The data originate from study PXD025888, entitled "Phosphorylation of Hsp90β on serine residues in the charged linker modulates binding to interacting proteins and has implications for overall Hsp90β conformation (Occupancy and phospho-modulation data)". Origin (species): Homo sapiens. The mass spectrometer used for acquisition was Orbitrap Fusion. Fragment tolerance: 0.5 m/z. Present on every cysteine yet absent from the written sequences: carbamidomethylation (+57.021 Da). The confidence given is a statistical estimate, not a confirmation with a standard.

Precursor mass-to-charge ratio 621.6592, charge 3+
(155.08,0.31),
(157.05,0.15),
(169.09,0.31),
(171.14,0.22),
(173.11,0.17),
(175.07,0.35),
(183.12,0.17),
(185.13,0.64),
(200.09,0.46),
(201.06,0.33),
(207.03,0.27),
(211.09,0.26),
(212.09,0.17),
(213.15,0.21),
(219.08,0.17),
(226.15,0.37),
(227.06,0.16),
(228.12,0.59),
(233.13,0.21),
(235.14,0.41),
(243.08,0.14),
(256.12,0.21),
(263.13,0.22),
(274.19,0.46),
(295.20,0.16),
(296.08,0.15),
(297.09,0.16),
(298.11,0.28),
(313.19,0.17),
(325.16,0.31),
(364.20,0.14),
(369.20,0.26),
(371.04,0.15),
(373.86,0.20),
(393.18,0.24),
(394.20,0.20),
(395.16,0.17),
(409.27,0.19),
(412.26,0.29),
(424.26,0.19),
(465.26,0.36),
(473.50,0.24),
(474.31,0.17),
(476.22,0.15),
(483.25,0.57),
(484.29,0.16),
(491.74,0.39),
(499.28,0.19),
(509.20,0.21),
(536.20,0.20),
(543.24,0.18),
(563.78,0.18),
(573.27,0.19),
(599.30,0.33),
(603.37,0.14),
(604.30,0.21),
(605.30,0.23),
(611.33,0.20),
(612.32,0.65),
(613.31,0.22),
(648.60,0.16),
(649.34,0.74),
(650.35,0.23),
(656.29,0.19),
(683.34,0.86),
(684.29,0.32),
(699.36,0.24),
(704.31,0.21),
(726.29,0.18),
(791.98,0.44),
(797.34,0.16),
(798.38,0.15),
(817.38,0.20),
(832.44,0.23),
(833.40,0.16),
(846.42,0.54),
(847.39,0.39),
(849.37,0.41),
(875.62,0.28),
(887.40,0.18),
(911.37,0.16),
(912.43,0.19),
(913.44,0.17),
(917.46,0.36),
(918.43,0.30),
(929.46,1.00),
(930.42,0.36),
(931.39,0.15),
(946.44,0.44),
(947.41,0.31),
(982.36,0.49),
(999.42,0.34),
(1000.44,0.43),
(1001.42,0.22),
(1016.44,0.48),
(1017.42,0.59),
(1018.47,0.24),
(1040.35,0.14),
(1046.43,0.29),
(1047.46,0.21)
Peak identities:
mz,ion
185.13,y1
313.19,y2
412.26,y3
483.25,y4
612.32,y5
683.34,y6
846.42,y7
917.46,y8
1046.43,y9
875.62,y16++
171.14,b2
424.26,b4
649.34,b6
325.16,b6++
373.86,b7++
817.38,b8
409.27,b8++
946.44,b9
1017.42,b10
509.20,b10++
726.29,b14++
465.26,y4-H2O
484.29,y4 isotope
613.31,y5 isotope
650.35,b6 isotope
684.29,y6 isotope
947.41,b9 isotope
1018.47,b10 isotope
1047.46,y9 isotope
Call: LGSR(+10)PQPAEAYAEAVQR(+10)
Confidence: 0.99
Monoisotopic mass: 1861.9549 Da | Precursor error: +0.4 ppm | Explained intensity: 36% | Order not shown by the fragments: S3-R4, P5-Q6